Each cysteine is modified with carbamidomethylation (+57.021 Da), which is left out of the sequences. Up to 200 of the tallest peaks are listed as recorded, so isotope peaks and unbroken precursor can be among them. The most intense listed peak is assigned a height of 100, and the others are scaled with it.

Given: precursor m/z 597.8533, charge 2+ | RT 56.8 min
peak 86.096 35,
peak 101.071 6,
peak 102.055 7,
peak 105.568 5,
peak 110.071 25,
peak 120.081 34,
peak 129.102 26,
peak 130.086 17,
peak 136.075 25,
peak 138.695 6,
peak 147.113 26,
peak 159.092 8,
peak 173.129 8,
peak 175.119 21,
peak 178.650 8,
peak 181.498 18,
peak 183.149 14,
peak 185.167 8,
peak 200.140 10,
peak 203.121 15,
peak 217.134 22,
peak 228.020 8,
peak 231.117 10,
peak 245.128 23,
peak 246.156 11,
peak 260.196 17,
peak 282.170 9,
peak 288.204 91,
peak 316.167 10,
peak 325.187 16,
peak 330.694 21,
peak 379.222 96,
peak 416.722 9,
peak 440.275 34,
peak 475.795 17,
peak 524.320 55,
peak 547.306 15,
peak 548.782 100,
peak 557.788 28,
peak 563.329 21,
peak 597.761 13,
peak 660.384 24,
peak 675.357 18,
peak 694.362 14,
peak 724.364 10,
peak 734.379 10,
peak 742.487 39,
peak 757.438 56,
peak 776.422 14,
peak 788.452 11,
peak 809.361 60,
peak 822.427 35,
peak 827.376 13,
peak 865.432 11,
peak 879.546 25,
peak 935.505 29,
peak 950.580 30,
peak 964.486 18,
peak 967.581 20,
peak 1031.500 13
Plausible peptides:
1) FPAHGALQLLK (high)
PTMs: none | Molecular formula: C57H91N15O13 | Calculated mass: 1193.6921 Da | Mass error: -0.0 ppm | Explained intensity: 37% | Cleavages seen: 8 of 10 | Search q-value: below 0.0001 | Taxon: Toxoplasma gondii | Order taken from the database: G5-L7
Marked peaks: 147.113 y1, 260.196 y2, 742.487 y7, 879.546 y8, 440.275 y8 2+, 950.580 y9, 475.795 y9 2+, 524.320 y10 2+, 245.128 b2, 316.167 b3, 694.362 b7, 822.427 b8, 935.505 b9, 129.102 y1-H2O, 130.086 y1-NH3, 217.134 a2, 86.096 Imm-L/I, 101.071 Imm-Q, 110.071 Imm-H, 120.081 Imm-F

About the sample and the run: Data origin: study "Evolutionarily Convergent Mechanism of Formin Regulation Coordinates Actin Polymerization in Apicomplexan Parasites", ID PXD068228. Taxon: Toxoplasma gondii ME49. Sample conditions: strain: ME49; extract: in-gel tryptic digest. Protease used: trypsin. Measurements were performed with Orbitrap Eclipse as the instrument.